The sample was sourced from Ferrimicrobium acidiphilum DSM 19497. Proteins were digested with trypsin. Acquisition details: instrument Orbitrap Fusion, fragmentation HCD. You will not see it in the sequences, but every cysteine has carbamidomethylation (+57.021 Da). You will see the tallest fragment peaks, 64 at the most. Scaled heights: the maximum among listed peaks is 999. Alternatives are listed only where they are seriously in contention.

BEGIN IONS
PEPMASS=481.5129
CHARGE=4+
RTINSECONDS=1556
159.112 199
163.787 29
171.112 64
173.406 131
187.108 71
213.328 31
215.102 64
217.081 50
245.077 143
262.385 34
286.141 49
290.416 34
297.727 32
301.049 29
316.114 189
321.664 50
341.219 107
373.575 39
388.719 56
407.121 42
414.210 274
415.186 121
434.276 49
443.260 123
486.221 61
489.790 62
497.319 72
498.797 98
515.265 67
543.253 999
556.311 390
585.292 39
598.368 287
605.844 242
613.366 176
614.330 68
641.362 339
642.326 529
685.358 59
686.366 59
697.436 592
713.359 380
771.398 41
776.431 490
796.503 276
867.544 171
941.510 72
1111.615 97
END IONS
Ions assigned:
- 341.219: y3
- 171.112: y3^2+
- 497.319: y4
- 598.368: y5
- 697.436: y6
- 796.503: y7
- 867.544: y8
- 434.276: y8^2+
- 498.797: y9^2+
- 1111.615: y10
- 556.311: y10^2+
- 605.844: y11^2+
- 641.362: y12^2+
- 414.210: b4
- 543.253: b5
- 642.326: b6
- 321.664: b6^2+
- 713.359: b7
- 489.790: y9-H2O^2+
- 614.330: a6
- 187.108: internal-VD-CO
- 215.102: internal-VD
- 217.081: internal-DE-CO
- 245.077: internal-DE
- 286.141: internal-AVD
- 316.114: internal-ADE
Possible identities:
* RAADEVAVDEAVVTRPPK, 0.99
Formula: C82H139N25O28; Calculated monoisotopic mass: 1922.0221 Da; Precursor mass error: +0.2 ppm; Share of listed intensity explained: 74%; Bond coverage: 12 of 17; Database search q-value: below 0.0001; Species: Ferrimicrobium acidiphilum; Order not fixed by the main ion series: R1-D4, P16-K18